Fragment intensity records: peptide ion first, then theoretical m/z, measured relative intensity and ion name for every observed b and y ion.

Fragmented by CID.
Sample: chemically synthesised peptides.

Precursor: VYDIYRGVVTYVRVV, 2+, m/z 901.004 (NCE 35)
263.139: 5 [b_2]
373.256: 28 [y_3]
378.166: 126 [b_3]
418.255: 7 [y_7^2+]
434.222: 18 [b_7^2+]
467.790: 15 [y_8^2+]
472.324: 49 [y_4]
483.756: 13 [b_8^2+]
491.250: 113 [b_4]
496.300: 11 [y_9^2+]
533.290: 12 [b_9^2+]
574.351: 35 [y_10^2+]
635.388: 39 [y_5]
654.313: 605 [b_5]
655.883: 84 [y_11^2+]
665.346: 38 [b_11^2+]
712.425: 1000 [y_12^2+]
736.435: 140 [y_6]
792.930: 471 [b_13^2+]
810.414: 128 [b_6]
835.504: 87 [y_7]
842.464: 159 [b_14^2+]
851.470: 482 [y_14^2+]
867.436: 21 [b_7]
934.572: 31 [y_8]
966.504: 59 [b_8]
991.594: 296 [y_9]
1065.573: 60 [b_9]
1147.695: 15 [y_10]
1166.620: 62 [b_10]
1310.758: 3 [y_11]
1329.684: 43 [b_11]
1428.752: 40 [b_12]
1538.869: 3 [y_13]

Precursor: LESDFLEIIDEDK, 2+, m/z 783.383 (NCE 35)
243.134: 136 [b_2]
262.140: 58 [y_2]
330.166: 48 [b_3]
391.182: 101 [y_3]
431.214: 7 [y_7^2+]
445.193: 118 [b_4]
506.209: 793 [y_4]
561.290: 31 [y_9^2+]
592.261: 232 [b_5]
619.293: 629 [y_5]
662.319: 47 [y_11^2+]
705.345: 347 [b_6]
732.377: 686 [y_6]
834.388: 341 [b_7]
861.420: 809 [y_7]
947.472: 352 [b_8]
974.504: 606 [y_8]
1060.556: 362 [b_9]
1121.573: 283 [y_9]
1175.583: 96 [b_10]
1236.599: 132 [y_10]
1304.626: 57 [b_11]
1323.631: 1000 [y_11]
1419.653: 48 [b_12]
1452.674: 21 [y_12]

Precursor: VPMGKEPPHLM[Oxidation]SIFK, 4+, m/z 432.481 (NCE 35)
147.113: 3 [y_1]
197.128: 5 [b_2]
204.136: 1 [y_3^2+]
257.146: 1 [b_5^2+]
294.181: 2 [y_2]
321.668: 10 [b_6^2+]
325.169: 5 [b_9^3+]
328.169: 3 [b_3]
330.181: 2 [y_8^3+]
362.532: 5 [y_9^3+]
362.864: 11 [b_10^3+]
370.194: 6 [b_7^2+]
377.712: 11 [y_6^2+]
385.190: 36 [b_4]
407.265: 3 [y_3]
418.720: 8 [b_8^2+]
446.241: 10 [y_7^2+]
448.244: 2 [y_11^3+]
467.252: 6 [y_12^3+]
478.581: 3 [b_13^3+]
487.250: 8 [b_9^2+]
494.768: 12 [y_8^2+]
510.932: 96 [y_13^3+]
513.285: 8 [b_5]
543.283: 1000 [y_14^3+]
543.294: 1000 [y_9^2+]
543.792: 1000 [b_10^2+]
607.816: 2 [y_10^2+]
617.310: 1 [b_11^2+]
641.333: 4 [y_5]
642.328: 3 [b_6]
660.826: 6 [b_12^2+]
671.863: 1 [y_11^2+]
700.374: 17 [y_12^2+]
717.368: 11 [b_13^2+]
739.381: 1 [b_7]
754.417: 2 [y_6]
765.894: 5 [y_13^2+]
891.476: 1 [y_7]
1085.581: 1 [y_9]
1086.576: 1 [b_10]

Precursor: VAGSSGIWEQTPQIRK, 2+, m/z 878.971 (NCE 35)
303.214: 54 [y_2]
315.166: 12 [b_4]
402.198: 19 [b_5]
416.298: 61 [y_3]
459.220: 20 [b_6]
500.283: 17 [y_8^2+]
544.357: 106 [y_4]
572.304: 87 [b_7]
593.322: 61 [y_9^2+]
641.409: 1000 [y_5]
678.375: 142 [y_11^2+]
721.891: 212 [y_12^2+]
742.457: 469 [y_6]
758.383: 93 [b_8]
765.407: 114 [y_13^2+]
793.918: 610 [y_14^2+]
805.918: 109 [b_15^2+]
829.436: 266 [y_15^2+]
870.516: 673 [y_7]
887.426: 46 [b_9]
999.558: 500 [y_8]
1015.484: 96 [b_10]
1116.532: 148 [b_11]
1185.637: 930 [y_9]
1213.585: 9 [b_12]
1298.722: 80 [y_10]
1341.643: 53 [b_13]
1355.743: 103 [y_11]
1442.775: 54 [y_12]
1454.727: 58 [b_14]
1529.807: 2 [y_13]
1586.828: 17 [y_14]
1610.828: 16 [b_15]

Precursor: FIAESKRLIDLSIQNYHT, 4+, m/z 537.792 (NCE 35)
257.124: 66 [y_2]
261.160: 19 [b_2]
267.619: 14 [y_4^2+]
278.161: 1 [b_7^3+]
315.855: 1 [b_8^3+]
331.648: 148 [y_5^2+]
338.687: 1 [b_6^2+]
353.550: 1 [b_9^3+]
388.190: 98 [y_6^2+]
391.892: 5 [b_10^3+]
420.188: 59 [y_3]
429.587: 8 [b_11^3+]
431.706: 13 [y_7^2+]
458.598: 69 [b_12^3+]
461.239: 6 [b_4]
473.279: 29 [b_8^2+]
488.248: 13 [y_8^2+]
496.292: 86 [b_13^3+]
529.821: 40 [b_9^2+]
538.979: 1 [b_14^3+]
548.271: 6 [b_5]
563.309: 4 [y_14^3+]
576.993: 100 [b_15^3+]
587.335: 14 [b_10^2+]
602.304: 42 [y_10^2+]
606.323: 4 [y_15^3+]
630.002: 36 [y_16^3+]
631.347: 33 [b_16^3+]
643.877: 111 [b_11^2+]
658.846: 5 [y_11^2+]
662.289: 410 [y_5]
676.366: 8 [b_6]
687.393: 1000 [b_12^2+]
736.896: 5 [y_12^2+]
743.935: 453 [b_13^2+]
775.373: 20 [y_6]
807.964: 71 [b_14^2+]
832.468: 2 [b_7]
844.460: 2 [y_14^2+]
862.405: 1 [y_7]
864.986: 11 [b_15^2+]
944.500: 1 [y_16^2+]
945.552: 1 [b_8]
946.517: 2 [b_16^2+]
975.489: 1 [y_8]
1058.636: 1 [b_9]
1173.663: 1 [b_10]
1286.747: 1 [b_11]
1373.779: 1 [b_12]

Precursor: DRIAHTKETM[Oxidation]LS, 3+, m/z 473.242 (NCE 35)
193.113: 8 [b_3^2+]
219.134: 168 [y_2]
228.632: 6 [b_4^2+]
272.135: 19 [b_2]
347.685: 97 [b_6^2+]
362.681: 23 [y_6^2+]
366.169: 18 [y_3]
385.219: 62 [b_3]
413.205: 38 [y_7^2+]
456.257: 159 [b_4]
467.217: 2 [y_4]
476.254: 13 [b_8^2+]
481.734: 20 [y_8^2+]
517.253: 7 [y_9^2+]
526.778: 72 [b_9^2+]
593.315: 149 [b_5]
596.260: 56 [y_5]
600.296: 1000 [b_10^2+]
651.845: 14 [y_11^2+]
656.838: 713 [b_11^2+]
694.363: 41 [b_6]
724.355: 33 [y_6]
822.458: 4 [b_7]
825.402: 90 [y_7]
951.501: 2 [b_8]
962.461: 1 [y_8]
1052.548: 1 [b_9]
1146.582: 1 [y_10]

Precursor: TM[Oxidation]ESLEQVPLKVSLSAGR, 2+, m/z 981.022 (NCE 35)
303.178: 6 [y_3]
378.133: 20 [b_3]
390.210: 19 [y_4]
465.165: 17 [b_4]
503.294: 19 [y_5]
514.317: 16 [y_10^2+]
563.851: 5 [y_11^2+]
578.249: 15 [b_5]
590.326: 175 [y_6]
627.880: 18 [y_12^2+]
636.829: 5 [b_11^2+]
686.363: 16 [b_12^2+]
689.394: 135 [y_7]
692.401: 29 [y_13^2+]
707.292: 29 [b_6]
748.943: 25 [y_14^2+]
786.421: 12 [b_14^2+]
792.459: 133 [y_15^2+]
817.489: 105 [y_8]
829.937: 17 [b_15^2+]
835.350: 52 [b_7]
856.981: 84 [y_16^2+]
865.456: 12 [b_16^2+]
893.966: 13 [b_17^2+]
930.498: 50 [y_17^2+]
930.573: 50 [y_9]
934.419: 116 [b_8]
1027.626: 1000 [y_10]
1126.694: 210 [y_11]
1144.555: 14 [b_10]
1254.753: 183 [y_12]
1272.650: 8 [b_11]
1371.719: 81 [b_12]
1383.795: 120 [y_13]
1458.751: 10 [b_13]
1496.880: 17 [y_14]
1571.835: 15 [b_14]
1583.911: 21 [y_15]
1658.867: 6 [b_15]
1712.954: 10 [y_16]
1729.904: 8 [b_16]
1786.926: 27 [b_17]

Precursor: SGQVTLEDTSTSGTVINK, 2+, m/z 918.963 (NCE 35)
261.156: 55 [y_2]
273.119: 43 [b_3]
372.188: 102 [b_4]
374.240: 315 [y_3]
473.235: 221 [b_5]
473.308: 221 [y_4]
504.272: 2 [y_10^2+]
574.356: 95 [y_5]
586.320: 198 [b_6]
631.377: 474 [y_6]
682.849: 10 [y_13^2+]
715.362: 305 [b_7]
718.409: 436 [y_7]
733.373: 8 [y_14^2+]
782.907: 56 [y_15^2+]
819.457: 559 [y_8]
830.389: 222 [b_8]
846.936: 41 [y_16^2+]
875.447: 17 [y_17^2+]
906.489: 415 [y_9]
931.437: 179 [b_9]
1007.537: 403 [y_10]
1018.469: 164 [b_10]
1119.516: 123 [b_11]
1122.564: 851 [y_11]
1206.548: 102 [b_12]
1251.606: 1000 [y_12]
1263.570: 48 [b_13]
1364.618: 613 [b_14]
1364.690: 613 [y_13]
1463.686: 309 [b_15]
1465.738: 609 [y_14]
1564.807: 115 [y_15]
1576.770: 543 [b_16]
1690.813: 177 [b_17]
1692.865: 6 [y_16]

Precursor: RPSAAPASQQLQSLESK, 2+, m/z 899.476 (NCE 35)
254.161: 18 [b_2]
341.193: 22 [b_3]
363.187: 108 [y_3]
369.698: 18 [b_8^2+]
412.230: 118 [b_4]
433.728: 16 [b_9^2+]
476.271: 116 [y_4]
483.267: 491 [b_5]
497.757: 143 [b_10^2+]
554.299: 168 [b_11^2+]
563.304: 466 [y_5]
574.301: 2 [y_10^2+]
580.320: 35 [b_6]
609.820: 43 [y_11^2+]
618.328: 129 [b_12^2+]
651.357: 243 [b_7]
658.346: 22 [y_12^2+]
661.844: 225 [b_13^2+]
691.362: 207 [y_6]
718.386: 191 [b_14^2+]
729.383: 5 [y_14^2+]
738.389: 226 [b_8]
772.899: 2 [y_15^2+]
782.908: 184 [b_15^2+]
804.446: 240 [y_7]
821.426: 47 [y_16^2+]
826.424: 112 [b_16^2+]
866.448: 417 [b_9]
932.505: 100 [y_8]
994.506: 537 [b_10]
1060.563: 49 [y_9]
1107.591: 810 [b_11]
1147.595: 149 [y_10]
1218.632: 97 [y_11]
1235.649: 1000 [b_12]
1315.685: 450 [y_12]
1322.681: 294 [b_13]
1386.722: 88 [y_13]
1435.765: 501 [b_14]
1457.759: 46 [y_14]
1544.792: 145 [y_15]
1564.808: 792 [b_15]
1641.844: 97 [y_16]
1651.840: 99 [b_16]